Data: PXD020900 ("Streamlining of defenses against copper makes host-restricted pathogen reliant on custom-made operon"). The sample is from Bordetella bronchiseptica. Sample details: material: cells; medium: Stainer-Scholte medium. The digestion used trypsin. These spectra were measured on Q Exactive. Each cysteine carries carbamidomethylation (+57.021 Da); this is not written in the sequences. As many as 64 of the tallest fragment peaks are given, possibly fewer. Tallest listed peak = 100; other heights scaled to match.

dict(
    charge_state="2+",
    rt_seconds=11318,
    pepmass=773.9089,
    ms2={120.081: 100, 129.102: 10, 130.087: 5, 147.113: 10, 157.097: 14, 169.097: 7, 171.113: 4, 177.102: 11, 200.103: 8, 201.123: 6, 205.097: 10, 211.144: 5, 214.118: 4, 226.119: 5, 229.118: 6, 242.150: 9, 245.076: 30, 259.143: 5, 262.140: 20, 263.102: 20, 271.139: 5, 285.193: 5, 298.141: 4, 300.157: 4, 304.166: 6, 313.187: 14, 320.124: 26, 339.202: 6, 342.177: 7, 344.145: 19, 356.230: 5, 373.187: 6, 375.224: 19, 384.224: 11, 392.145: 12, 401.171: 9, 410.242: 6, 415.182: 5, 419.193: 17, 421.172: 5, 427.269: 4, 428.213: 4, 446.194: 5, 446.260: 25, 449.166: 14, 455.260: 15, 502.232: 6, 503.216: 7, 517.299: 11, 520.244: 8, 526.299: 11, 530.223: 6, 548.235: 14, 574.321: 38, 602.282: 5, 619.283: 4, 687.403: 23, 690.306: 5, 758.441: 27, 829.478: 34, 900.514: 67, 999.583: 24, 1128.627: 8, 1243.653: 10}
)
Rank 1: VGFDEVAAALGAALDK
ID confidence: very high, 99%
Chemical formula: C69H111N17O23; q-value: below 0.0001; Measured neutral mass: 1545.803 Da; Order not fixed by the main ion series: V1-G2
Peak labels: 120.081: immonium F | 129.102: a2+ | 130.087: y1-NH3+ | 147.113: y1+ | 157.097: b2+ | 171.113: int(VA) | 177.102: int(GF-CO) | 200.103: int(GAA) | 201.123: int(EV-CO) | 205.097: int(GF) | 214.118: int(AAA) | 229.118: int(EV) | 242.150: int(VAA) | 245.076: int(DE) | 262.140: y2+ | 263.102: int(FD) | 300.157: int(EVA) | 304.166: b3+ | 313.187: int(VAAA) | 320.124: int(GFD) | 344.145: int(DEV) | 375.224: y3+ | 392.145: int(FDE) | 415.182: int(DEVA) | 419.193: b4+ | 446.260: y4+ | 449.166: int(GFDE) | 517.299: y5+ | 520.244: a5+ | 530.223: b5-H2O+ | 548.235: b5+ | 574.321: y6+ | 687.403: y7+ | 758.441: y8+ | 829.478: y9+ | 900.514: y10+ | 999.583: y11+ | 1128.627: y12+ | 1243.653: y13+